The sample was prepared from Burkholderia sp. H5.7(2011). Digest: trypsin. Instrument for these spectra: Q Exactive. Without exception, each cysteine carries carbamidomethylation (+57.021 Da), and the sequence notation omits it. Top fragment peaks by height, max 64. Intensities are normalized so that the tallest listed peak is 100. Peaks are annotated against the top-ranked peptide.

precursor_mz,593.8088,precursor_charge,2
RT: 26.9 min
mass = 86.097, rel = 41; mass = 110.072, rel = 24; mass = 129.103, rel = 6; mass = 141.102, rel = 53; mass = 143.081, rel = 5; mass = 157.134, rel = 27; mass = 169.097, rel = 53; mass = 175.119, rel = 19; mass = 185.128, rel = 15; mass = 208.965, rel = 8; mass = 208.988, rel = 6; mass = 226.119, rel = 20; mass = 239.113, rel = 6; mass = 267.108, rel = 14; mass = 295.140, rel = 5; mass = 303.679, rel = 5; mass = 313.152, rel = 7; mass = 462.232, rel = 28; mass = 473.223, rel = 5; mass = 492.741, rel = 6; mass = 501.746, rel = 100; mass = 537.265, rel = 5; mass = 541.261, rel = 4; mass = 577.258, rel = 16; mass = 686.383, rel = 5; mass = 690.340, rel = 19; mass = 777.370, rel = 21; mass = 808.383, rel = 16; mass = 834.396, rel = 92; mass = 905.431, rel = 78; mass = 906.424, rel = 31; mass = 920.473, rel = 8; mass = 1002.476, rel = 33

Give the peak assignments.
175.119 = y1, 462.232 = y4, 577.258 = y5, 690.340 = y6, 777.370 = y7, 834.396 = y8, 905.431 = y9, 1002.476 = y10, 501.746 = y10²⁺, 537.265 = y11²⁺, 185.128 = b2, 492.741 = y10-H2O²⁺, 157.134 = a2, 141.102 = internal AP-CO, 169.097 = internal AP, 226.119 = internal PAG, 313.152 = internal PAGS, 541.261 = internal PAGSLD, 86.097 = imm L/I

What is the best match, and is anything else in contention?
{"IAPAGSLDASER": "very high"}

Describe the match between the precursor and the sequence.
Referenced to the computed m/z of 593.8068, the error is +3.4 ppm.

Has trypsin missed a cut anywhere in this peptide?
Zero.